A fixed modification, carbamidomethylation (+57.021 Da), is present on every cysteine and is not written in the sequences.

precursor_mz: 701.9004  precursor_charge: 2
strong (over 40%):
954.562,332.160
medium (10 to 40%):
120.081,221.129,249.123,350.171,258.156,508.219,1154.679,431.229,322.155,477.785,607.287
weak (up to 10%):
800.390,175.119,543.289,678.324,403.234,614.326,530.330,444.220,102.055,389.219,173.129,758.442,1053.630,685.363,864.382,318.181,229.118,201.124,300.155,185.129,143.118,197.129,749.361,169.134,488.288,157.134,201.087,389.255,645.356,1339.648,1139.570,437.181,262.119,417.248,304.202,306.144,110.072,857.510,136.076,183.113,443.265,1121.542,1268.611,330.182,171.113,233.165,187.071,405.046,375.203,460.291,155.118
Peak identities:
y1	175.119
y3	417.248
y4	530.330
y7	857.510
y8	954.562
y8++	477.785
y9	1053.630
y10	1154.679
b2	249.123
b3	350.171
b6	645.356
b7	758.442
b3-H2O	332.160
b4-H2O	431.229
a2	221.129
internal VP-CO	169.134
internal TV-CO	173.129
internal TV-H2O	183.113
internal VP	197.129
internal TV	201.124
internal LD	229.118
E immonium	102.055
F immonium	120.081
Peptide call: TFTVPVLDLIER [99%]
Modifications: none; Formula: C65H107N15O19; Calculated monoisotopic mass: 1401.7868 Da; Precursor mass error: -0.4 ppm; Explained intensity: 63%; Bonds covered: 9 of 11; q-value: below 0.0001; From protein: Amidohydrolase (hipO, Q0K6J8); Residues: 259-270; Observed mass: 1401.786 Da

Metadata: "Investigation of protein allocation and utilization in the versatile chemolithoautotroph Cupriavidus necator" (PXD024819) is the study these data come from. Sampled organism(s): Cupriavidus necator H16. Experimental condition: strain: H16 (DSM 428); genome: GCA_000009285.2; material: whole cells; setting: chemostat steady state; medium: minimal medium, ammonium limitation (fructose carbon source); dilution rate: 0.20 per hour. The protease used was trypsin. Fragmentation: HCD; instrument: Q Exactive HF.